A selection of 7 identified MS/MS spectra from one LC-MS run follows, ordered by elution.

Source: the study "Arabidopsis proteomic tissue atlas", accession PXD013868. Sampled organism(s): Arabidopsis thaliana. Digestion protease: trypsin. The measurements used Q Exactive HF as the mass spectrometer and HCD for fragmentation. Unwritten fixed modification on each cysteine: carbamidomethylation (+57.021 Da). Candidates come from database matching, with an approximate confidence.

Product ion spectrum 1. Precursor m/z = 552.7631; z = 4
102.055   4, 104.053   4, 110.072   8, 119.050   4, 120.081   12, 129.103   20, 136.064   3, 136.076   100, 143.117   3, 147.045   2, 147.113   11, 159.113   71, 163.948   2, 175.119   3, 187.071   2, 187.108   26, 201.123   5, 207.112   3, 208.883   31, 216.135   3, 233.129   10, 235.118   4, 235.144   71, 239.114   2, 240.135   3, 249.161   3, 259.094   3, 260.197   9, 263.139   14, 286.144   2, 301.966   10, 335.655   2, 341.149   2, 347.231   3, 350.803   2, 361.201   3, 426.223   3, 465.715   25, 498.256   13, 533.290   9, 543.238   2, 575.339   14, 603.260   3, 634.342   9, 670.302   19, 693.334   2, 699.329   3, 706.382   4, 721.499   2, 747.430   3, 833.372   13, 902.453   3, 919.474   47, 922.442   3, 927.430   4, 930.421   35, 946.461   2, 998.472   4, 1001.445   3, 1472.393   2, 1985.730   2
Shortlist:
1. YVAYNHTTVGTAPYGDHWR, probability 0.90
Backbone bonds with an ion: 8 of 18
Order not fixed by the main ion series: Y1-V2, A3-T11, G15-D16
Fragment assignments: y1 = 175.12, y2 = 361.20, y3 = 498.26, y5 = 670.30, y5 2+ = 335.66, y6 = 833.37, y7 = 930.42, y7 2+ = 465.72, y8 = 1001.45, b2 = 263.14, y9-NH3 2+ = 543.24, a2 = 235.14, int. TV = 201.12, int. HT = 239.11, Imm-H = 110.07, Imm-Y = 136.08

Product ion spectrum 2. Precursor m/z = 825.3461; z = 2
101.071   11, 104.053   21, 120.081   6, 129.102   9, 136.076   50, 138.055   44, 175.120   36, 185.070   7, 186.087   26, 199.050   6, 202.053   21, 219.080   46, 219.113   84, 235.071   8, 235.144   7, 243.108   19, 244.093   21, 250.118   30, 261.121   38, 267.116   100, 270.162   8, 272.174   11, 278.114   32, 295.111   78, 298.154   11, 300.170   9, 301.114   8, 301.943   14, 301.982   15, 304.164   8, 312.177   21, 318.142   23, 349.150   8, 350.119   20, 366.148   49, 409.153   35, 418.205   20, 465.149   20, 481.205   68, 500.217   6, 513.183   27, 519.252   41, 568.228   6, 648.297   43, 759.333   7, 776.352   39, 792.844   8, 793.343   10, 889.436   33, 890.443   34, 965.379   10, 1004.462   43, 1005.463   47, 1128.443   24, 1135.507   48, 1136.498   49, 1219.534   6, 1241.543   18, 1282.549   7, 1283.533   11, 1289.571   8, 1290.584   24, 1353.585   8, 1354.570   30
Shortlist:
1. NYMIYNYCTDHR, probability 0.99
Backbone bonds with an ion: 6 of 11
Organism: Arabidopsis thaliana
Order not fixed by the main ion series: N1-Y2, N6-D10
Fragment assignments: y1 = 175.12, y2 = 312.18, y7 = 965.38, y8 = 1128.44, y9 = 1241.54, b2 = 278.11, b3 = 409.15, y10-H2O = 1354.57, y11-H2O 2+ = 759.33, a2 = 250.12, Imm-M = 104.05, Imm-Y = 136.08
Probably co-isolated: YMAM(ox)MDLQETNER (2+), giving b2 = 295.11, b3 = 366.15, y3 = 418.21, b4 = 513.18, y4 = 519.25, y5 = 648.30, y6 = 776.35, y7 = 889.44, y8 = 1004.46, y9 = 1135.51

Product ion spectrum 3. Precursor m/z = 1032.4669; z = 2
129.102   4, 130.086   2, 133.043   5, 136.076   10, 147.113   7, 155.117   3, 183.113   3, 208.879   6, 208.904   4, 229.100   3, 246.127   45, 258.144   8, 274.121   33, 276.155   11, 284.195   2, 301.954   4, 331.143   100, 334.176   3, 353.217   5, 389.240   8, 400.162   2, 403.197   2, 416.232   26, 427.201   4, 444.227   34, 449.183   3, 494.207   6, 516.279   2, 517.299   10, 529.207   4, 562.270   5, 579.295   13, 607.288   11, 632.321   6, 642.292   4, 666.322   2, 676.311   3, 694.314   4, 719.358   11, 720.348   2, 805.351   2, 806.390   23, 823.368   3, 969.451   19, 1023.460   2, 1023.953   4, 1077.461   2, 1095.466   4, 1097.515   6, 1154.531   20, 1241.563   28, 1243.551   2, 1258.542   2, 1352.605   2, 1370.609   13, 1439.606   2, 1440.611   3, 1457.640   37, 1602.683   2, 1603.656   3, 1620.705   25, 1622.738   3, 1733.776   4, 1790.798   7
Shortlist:
1. CLGLYSESGQYSSDQIEK, probability 0.99
Backbone bonds with an ion: 16 of 17
Order not fixed by the main ion series: C1-L2
Fragment assignments: y1 = 147.11, y2 = 276.16, y3 = 389.24, y4 = 517.30, y5 = 632.32, y6 = 719.36, y7 = 806.39, y8 = 969.45, y9 = 1097.52, y10 = 1154.53, y11 = 1241.56, y12 = 1370.61, y13 = 1457.64, y14 = 1620.71, y15 = 1733.78, y16 = 1790.80, b2 = 274.12, b3 = 331.14, b4 = 444.23, b5 = 607.29, b6 = 694.31, b7 = 823.37, b10 = 1095.47, b11 = 1258.54, y1-H2O = 129.10, y1-NH3 = 130.09, y2-H2O = 258.14, y12-H2O = 1352.61, y13-NH3 = 1440.61, y14-H2O = 1602.68, y14-NH3 = 1603.66, b6-H2O = 676.31, b7-H2O = 805.35, b10-H2O = 1077.46, a1 = 133.04, a2 = 246.13, a4 = 416.23, a5 = 579.30, p-H2O 2+ = 1023.46, p-NH3 2+ = 1023.95, int. LGL = 284.20, int. GLY = 334.18, Imm-Y = 136.08

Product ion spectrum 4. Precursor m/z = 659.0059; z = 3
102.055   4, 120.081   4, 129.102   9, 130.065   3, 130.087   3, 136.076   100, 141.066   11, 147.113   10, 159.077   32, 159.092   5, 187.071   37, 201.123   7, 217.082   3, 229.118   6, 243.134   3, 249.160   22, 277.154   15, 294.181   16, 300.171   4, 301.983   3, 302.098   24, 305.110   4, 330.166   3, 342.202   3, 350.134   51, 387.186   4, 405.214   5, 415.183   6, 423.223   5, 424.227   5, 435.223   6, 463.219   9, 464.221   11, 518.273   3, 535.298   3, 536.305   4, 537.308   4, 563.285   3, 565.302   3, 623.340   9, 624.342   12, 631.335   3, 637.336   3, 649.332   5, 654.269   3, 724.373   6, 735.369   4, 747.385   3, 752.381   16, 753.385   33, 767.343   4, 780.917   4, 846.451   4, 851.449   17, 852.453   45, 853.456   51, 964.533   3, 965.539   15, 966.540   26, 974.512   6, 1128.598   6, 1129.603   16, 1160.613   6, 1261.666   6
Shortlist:
1. DADILWTSVQVDDELKK, probability 0.99
Backbone bonds with an ion: 10 of 16
Order not fixed by the main ion series: D1-A2, S8-V9, D12-K16
Fragment assignments: y1 = 147.11, y6 = 747.39, y7 = 846.45, y8 = 974.51, y10 = 1160.61, y11 = 1261.67, y11 2+ = 631.34, y12 2+ = 724.37, y13 2+ = 780.92, b2 = 187.07, b3 = 302.10, b4 = 415.18, y1-H2O = 129.10, y1-NH3 = 130.09, a2 = 159.08, a4 = 387.19, int. DIL = 342.20, Imm-E = 102.06, Imm-W = 159.09

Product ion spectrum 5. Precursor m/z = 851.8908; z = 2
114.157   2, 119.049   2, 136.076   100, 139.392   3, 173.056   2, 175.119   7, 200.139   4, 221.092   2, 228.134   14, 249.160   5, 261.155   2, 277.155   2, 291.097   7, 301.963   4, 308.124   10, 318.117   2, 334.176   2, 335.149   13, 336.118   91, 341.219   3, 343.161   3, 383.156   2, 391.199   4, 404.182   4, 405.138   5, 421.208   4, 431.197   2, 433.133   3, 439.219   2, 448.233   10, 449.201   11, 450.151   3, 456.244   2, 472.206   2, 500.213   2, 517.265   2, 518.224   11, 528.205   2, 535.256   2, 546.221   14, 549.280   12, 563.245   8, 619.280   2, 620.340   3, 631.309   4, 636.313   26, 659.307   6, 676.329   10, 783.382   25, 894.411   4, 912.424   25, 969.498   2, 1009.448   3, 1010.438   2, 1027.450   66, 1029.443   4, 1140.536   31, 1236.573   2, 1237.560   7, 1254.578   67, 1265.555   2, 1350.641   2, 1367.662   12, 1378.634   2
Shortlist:
1. DGYINLDEFSTLCR, probability 0.99
Backbone bonds with an ion: 12 of 13
Organism: Arabidopsis thaliana
Order not fixed by the main ion series: D1-G2
Fragment assignments: y1 = 175.12, y2 = 335.15, y3 = 448.23, y4 = 549.28, y5 = 636.31, y6 = 783.38, y7 = 912.42, y8 = 1027.45, y9 = 1140.54, y10 = 1254.58, y11 = 1367.66, b2 = 173.06, b3 = 336.12, b4 = 449.20, b5 = 563.25, b6 = 676.33, y7-H2O = 894.41, y8-H2O = 1009.45, y10-H2O = 1236.57, b4-H2O = 431.20, b5-NH3 = 546.22, b6-NH3 = 659.31, a3 = 308.12, a4 = 421.21, int. IN-CO = 200.14, int. GY = 221.09, int. IN = 228.13, int. YI-CO = 249.16, int. YI = 277.16, int. GYI = 334.18, int. INL = 341.22, int. NLD = 343.16, int. YIN = 391.20, int. INLD = 456.24, int. NLDE = 472.21, Imm-Y = 136.08

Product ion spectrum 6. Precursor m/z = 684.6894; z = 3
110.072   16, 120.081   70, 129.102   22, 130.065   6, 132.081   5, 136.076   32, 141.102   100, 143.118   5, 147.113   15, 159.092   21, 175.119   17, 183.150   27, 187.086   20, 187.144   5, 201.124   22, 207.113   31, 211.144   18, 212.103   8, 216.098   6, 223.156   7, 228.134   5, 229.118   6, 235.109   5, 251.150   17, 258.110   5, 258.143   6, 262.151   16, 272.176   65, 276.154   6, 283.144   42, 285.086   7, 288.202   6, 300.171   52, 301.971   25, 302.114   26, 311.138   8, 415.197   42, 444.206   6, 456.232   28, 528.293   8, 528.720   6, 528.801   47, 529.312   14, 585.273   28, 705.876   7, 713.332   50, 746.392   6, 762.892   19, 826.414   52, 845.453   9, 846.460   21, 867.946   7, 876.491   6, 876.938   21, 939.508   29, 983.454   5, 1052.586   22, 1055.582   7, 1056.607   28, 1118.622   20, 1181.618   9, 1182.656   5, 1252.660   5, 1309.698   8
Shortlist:
1. LWDINTGAELLLQEGHSR, probability 0.99
Backbone bonds with an ion: 15 of 17
Organism: Arabidopsis thaliana
Order not fixed by the main ion series: L1-W2, G15-H16
Fragment assignments: y1 = 175.12, y2 = 262.15, y4 = 456.23, y5 = 585.27, y6 = 713.33, y7 = 826.41, y8 = 939.51, y9 = 1052.59, y10 = 1181.62, y11 = 1252.66, y12 = 1309.70, y13 2+ = 705.88, y14 2+ = 762.89, y16 2+ = 876.94, b2 = 300.17, b3 = 415.20, y16-H2O 2+ = 867.95, b9-NH3 = 983.45, a2 = 272.18, int. DI-CO = 201.12, int. NT = 216.10, int. IN = 228.13, int. DI = 229.12, int. QE = 258.11, int. WD = 302.11, int. DINT = 444.21, Imm-H = 110.07, Imm-W = 159.09

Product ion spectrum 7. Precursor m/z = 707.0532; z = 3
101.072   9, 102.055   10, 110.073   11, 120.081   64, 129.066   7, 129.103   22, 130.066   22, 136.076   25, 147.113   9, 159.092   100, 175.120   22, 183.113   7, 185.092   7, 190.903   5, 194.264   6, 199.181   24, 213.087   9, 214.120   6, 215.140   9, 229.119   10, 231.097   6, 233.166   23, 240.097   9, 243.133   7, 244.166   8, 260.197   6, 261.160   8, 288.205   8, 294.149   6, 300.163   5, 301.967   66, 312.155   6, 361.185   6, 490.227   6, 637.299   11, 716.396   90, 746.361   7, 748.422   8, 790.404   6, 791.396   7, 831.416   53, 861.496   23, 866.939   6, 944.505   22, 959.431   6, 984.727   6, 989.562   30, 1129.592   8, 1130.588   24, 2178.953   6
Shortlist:
1. VPVHIMALQWLDPTTELR, probability 0.90
Backbone bonds with an ion: 8 of 17
Order not fixed by the main ion series: V1-A7, P13-E16
Fragment assignments: y1 = 175.12, y2 = 288.21, y6 = 716.40, y7 = 831.42, y8 = 944.51, y9 = 1130.59, b7 = 748.42, b8 = 861.50, b9 = 989.56, int. DP-CO = 185.09, int. DP = 213.09, int. EL-CO = 215.14, int. LD = 229.12, int. TE = 231.10, int. EL = 243.13, Imm-Q = 101.07, Imm-E = 102.06, Imm-H = 110.07, Imm-W = 159.09